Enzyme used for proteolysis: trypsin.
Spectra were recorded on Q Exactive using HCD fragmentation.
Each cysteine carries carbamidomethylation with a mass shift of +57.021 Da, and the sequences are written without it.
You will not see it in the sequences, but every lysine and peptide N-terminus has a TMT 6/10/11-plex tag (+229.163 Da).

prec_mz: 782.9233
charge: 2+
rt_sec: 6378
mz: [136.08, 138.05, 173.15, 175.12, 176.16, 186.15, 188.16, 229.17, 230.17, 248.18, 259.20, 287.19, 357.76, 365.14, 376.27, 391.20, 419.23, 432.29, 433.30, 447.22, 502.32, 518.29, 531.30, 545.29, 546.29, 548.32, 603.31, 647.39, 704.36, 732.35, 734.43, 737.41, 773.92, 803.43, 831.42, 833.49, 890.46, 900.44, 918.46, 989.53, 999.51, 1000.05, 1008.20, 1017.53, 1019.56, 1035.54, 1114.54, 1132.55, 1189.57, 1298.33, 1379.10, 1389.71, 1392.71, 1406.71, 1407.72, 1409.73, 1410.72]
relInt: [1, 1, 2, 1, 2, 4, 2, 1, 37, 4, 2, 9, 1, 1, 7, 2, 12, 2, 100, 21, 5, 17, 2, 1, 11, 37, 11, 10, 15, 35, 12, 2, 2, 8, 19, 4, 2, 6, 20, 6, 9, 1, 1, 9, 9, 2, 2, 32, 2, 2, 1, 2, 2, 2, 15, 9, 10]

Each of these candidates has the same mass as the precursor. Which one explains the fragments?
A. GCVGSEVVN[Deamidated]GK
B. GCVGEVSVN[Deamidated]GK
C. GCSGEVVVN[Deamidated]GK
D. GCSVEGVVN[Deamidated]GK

GCVGEVSVN[Deamidated]GK, candidate B. Per candidate, the matched b and y ions number 13 for A, 17 for B, 10 for C and 10 for D.

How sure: 99%
Matched peaks:
376.27  y1
433.30  y2
548.32  y3
647.39  y4
734.43  y5
833.49  y6
1019.56  y8
287.19  b1
447.22  b2
546.29  b3
603.31  b4
732.35  b5
831.42  b6
918.46  b7
1017.53  b8
1132.55  b9
1189.57  b10
531.30  y3-NH3
900.44  b7-H2O
999.51  b8-H2O
1114.54  b9-H2O
259.20  a1
419.23  a2
518.29  a3
704.36  a5
803.43  a6
890.46  a7
989.53  a8
773.92  prec-H2O 2+
230.17  intact tag